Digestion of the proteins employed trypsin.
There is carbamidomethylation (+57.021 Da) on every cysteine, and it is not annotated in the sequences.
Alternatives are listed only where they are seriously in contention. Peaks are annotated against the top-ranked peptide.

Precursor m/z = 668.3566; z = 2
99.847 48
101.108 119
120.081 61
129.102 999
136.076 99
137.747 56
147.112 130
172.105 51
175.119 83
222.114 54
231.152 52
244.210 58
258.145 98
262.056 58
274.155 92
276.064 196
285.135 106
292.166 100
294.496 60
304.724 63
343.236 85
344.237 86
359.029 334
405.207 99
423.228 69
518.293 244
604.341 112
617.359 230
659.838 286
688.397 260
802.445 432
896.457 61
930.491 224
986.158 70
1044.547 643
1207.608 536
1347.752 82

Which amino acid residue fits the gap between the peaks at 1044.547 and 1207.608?
With a residue mass of 163.063, tyrosine (Y) matches the gap of 163.061.

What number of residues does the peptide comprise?
It contains 11 residues.

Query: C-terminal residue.
That is glutamate (E).

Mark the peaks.
y3+ +TRE: 405.207
y4+ +L: 518.293
y5+ +V: 617.359
y6+ +A: 688.397
y7+ +N: 802.445
y8+ +Q: 930.491
y9+ +N: 1044.547
y10+ +Y: 1207.608
b2+ +KY: 292.166
b2-H2O+: 274.155
a1+: 101.108
prec-NH3++: 659.838
Imm-Y: 136.076

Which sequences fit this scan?
KYNQNAVLTRE
Match confidence: 99%

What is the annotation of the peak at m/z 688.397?
Assignment for m/z 688.397: y6+, i.e. the last 6 residues (AVLTRE), charge 1+.

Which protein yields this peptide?
Endolytic peptidoglycan transglycosylase RlpA (rlpA, O26091, Helicobacter pylori), residues 305 to 315.